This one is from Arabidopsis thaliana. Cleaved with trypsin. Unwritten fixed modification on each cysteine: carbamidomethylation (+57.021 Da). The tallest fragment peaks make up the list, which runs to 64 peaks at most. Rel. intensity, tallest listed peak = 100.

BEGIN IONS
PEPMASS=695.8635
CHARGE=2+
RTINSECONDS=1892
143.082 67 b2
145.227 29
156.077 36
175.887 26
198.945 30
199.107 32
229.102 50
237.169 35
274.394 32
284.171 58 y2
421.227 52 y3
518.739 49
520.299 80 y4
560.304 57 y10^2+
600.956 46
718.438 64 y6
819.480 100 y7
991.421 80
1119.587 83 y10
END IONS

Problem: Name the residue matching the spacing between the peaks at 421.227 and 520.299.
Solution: The gap amounts to 99.072; the matching residue is valine (V) at residue mass 99.068.

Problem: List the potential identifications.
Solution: {"AAEGGWTVVVHHK": "almost certain"}